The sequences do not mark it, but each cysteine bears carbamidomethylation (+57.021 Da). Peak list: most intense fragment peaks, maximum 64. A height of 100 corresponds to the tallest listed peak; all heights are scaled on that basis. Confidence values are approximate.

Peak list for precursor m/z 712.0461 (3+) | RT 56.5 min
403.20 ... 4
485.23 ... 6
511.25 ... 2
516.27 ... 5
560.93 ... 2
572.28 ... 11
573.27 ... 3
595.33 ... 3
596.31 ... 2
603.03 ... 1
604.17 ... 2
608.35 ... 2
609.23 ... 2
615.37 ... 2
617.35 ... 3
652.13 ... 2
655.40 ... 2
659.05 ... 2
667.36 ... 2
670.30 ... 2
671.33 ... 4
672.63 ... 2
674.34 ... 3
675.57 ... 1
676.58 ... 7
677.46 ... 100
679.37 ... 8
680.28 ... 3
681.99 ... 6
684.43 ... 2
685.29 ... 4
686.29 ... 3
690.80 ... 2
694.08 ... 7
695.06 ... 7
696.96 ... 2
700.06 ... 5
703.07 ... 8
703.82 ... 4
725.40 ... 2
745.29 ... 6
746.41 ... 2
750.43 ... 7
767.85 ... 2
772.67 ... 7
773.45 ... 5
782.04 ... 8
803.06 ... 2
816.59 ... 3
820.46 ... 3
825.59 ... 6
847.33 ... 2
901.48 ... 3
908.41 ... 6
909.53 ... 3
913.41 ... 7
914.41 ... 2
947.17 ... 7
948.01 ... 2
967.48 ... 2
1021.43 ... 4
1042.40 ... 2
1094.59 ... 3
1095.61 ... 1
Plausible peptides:
  LQSLAGQHADVLESLSPNVR: strong, 90%
PTMs: none | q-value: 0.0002 | Measured neutral mass: 2133.116 Da | Stretches of unproven order: L1-D10, V11-L12, E13-S14, P17-R20
Identified fragments: 485.23 = y4, 572.28 = y5, 573.27 = y5 isotope, 617.35 = b12++, 667.36 = y6-H2O, 685.29 = y6, 725.40 = b14++, 901.48 = y8, 1021.43 = b10

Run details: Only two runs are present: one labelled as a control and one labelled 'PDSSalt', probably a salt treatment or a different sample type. Protease: trypsin. Fragmentation = CID. Expect fragment mass errors of up to 0.5 m/z.